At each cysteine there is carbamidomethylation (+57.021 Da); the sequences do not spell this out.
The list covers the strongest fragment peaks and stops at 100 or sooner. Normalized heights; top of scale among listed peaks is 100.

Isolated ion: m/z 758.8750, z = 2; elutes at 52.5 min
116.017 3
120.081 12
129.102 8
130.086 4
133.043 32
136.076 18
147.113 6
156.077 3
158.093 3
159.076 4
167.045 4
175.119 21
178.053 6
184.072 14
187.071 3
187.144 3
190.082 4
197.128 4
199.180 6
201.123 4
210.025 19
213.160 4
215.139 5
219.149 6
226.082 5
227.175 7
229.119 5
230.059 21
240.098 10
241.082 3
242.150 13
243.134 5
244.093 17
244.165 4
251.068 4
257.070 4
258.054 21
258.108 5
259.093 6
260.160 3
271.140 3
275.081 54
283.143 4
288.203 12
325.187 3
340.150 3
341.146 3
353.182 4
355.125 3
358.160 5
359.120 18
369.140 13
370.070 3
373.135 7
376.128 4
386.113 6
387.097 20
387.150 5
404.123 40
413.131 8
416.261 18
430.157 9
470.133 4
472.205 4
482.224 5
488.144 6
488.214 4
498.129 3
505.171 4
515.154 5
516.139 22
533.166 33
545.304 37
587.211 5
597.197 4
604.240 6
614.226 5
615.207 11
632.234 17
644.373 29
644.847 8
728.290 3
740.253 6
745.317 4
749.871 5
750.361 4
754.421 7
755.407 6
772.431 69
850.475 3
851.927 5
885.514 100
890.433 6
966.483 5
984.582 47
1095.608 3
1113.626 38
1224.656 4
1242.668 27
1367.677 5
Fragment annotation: 885.514 = y7, 772.431 = y6, 275.081 = b2, 984.582 = y8, 404.123 = b3, 1113.626 = y9, 545.304 = y4, 533.166 = b4, 133.043 = a1, 644.373 = y5, 1242.668 = y10, 516.139 = b4-NH3, 258.054 = b2-NH3, 175.119 = y1, 387.097 = b3-NH3, 416.261 = y3, 244.093 = int(NE), 632.234 = b5, 242.150 = int(IQ), 288.203 = y2, 615.207 = b5-NH3, 240.098 = int(EQ-H2O), 754.421 = y6-H2O, 373.135 = int(NEE), 604.240 = a5, 755.407 = y6-NH3, 259.093 = int(EE), 386.113 = b3-H2O, 358.160 = int(EEV), 258.108 = int(EQ), 614.226 = b5-H2O, 749.871 = precursor-H2O 2+, 229.119 = int(EV), 515.154 = b4-H2O, 226.082 = int(NE-H2O), 472.205 = int(NEEV), 257.070 = b2-H2O, 1224.656 = y10-H2O, 505.171 = a4, 750.361 = precursor-NH3 2+, 376.128 = a3, 213.160 = int(VI), 745.317 = b6, 201.123 = int(EV-CO), 340.150 = int(EEV-H2O), 355.125 = int(NEE-H2O), 158.093 = y1-NH3, 728.290 = b6-NH3, 1095.608 = y9-H2O, 241.082 = int(EE-H2O)
Best match: CNEEVIQVEQLR
Reliability: 0.99
Monoisotopic mass: 1515.7351 Da | From protein: serine--tRNA ligase (PLOB_00046572, A0ABN8PTH4) | Stretches of unproven order: C1-N2

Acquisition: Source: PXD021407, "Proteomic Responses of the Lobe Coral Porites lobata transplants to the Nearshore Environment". The biological material was derived from Porites lobata. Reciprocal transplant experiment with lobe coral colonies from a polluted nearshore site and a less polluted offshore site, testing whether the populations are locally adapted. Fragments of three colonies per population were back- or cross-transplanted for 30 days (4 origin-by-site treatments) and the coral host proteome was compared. Recorded for this sample: material: coral fragment; extract: host S9 post-mitochondrial protein fraction, tryptic digest. The peptides result from digestion with trypsin. The peptide ions were fragmented by HCD; the mass spectrometer was Q Exactive.